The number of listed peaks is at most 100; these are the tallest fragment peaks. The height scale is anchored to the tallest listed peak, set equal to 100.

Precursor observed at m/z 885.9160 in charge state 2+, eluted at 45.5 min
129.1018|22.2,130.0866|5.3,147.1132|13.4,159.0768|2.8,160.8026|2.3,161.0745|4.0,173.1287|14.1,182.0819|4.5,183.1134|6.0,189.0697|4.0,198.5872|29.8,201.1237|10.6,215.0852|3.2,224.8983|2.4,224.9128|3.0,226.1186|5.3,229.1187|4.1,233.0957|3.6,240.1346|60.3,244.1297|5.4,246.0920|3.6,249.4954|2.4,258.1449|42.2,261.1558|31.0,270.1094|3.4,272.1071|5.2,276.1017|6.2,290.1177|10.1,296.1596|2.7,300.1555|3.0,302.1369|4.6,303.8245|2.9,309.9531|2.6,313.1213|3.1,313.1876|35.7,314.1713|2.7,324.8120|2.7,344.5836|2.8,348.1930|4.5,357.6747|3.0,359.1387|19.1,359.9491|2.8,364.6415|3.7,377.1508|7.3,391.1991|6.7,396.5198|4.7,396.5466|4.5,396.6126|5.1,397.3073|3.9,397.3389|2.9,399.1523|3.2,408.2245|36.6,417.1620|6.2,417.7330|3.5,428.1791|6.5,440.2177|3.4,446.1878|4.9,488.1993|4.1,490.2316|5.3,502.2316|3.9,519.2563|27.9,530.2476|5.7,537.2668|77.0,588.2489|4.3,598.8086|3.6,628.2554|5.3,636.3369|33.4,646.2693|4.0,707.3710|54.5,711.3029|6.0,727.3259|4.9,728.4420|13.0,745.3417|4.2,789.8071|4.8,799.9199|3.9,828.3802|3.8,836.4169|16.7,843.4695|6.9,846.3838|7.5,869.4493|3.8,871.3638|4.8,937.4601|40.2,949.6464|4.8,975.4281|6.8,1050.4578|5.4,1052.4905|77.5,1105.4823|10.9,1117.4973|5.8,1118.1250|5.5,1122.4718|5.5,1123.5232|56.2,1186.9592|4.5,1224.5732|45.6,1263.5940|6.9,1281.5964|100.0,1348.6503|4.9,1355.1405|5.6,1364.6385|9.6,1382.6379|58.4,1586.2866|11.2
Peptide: LSGMTGTADTEAVEFNK 99%
Intensity explained: 72%; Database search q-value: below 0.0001; Neutral mass: 1769.817 Da; Order not fixed by the main ion series: L1-S2
Fragment ions: y12 = 1281.5964, y9 = 1052.4905, y4 = 537.2668, b3-H2O = 240.1346, y13 = 1382.6379, y10 = 1123.5232, y6 = 707.3710, y11 = 1224.5732, b3 = 258.1449, y8 = 937.4601, y3 = 408.2245, y5 = 636.3369, y2 = 261.1558, y4-H2O = 519.2563, y1-H2O = 129.1018, y7 = 836.4169, a2 = 173.1287, y1 = 147.1132, b2 = 201.1237, internal-GMT = 290.1177, y13-H2O = 1364.6385, internal-SGMT = 377.1508, y12-H2O = 1263.5940, y3-NH3 = 391.1991, internal-SGM = 276.1017, internal-ADTE = 417.1620, b2-H2O = 183.1134, y2-NH3 = 244.1297, y1-NH3 = 130.0866, b5 = 490.2316, internal-GMT-H2O = 272.1071, internal-TEA = 302.1369, internal-VE = 229.1187, internal-GM-CO = 161.0745, internal-GM = 189.0697, internal-MT = 233.0957, internal-MT-H2O = 215.0852, internal-EAV = 300.1555, internal-TG = 159.0768

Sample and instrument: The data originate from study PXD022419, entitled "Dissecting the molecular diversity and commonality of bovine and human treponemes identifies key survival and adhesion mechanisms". Comparative genomics of bovine digital dermatitis treponemes, human treponemes and a bovine gastrointestinal treponeme, supported by shotgun proteomics of the sequenced strains grown in routine culture. Proteomes were used to confirm expression of genes unique to bovine strains, such as the phosphate utilisation cluster and the mannuronic acid sugar pathway. Experimental condition: organism: Treponema phagedenis; material: cell pellet. Protein digestion was performed with trypsin. These spectra were measured on Q Exactive.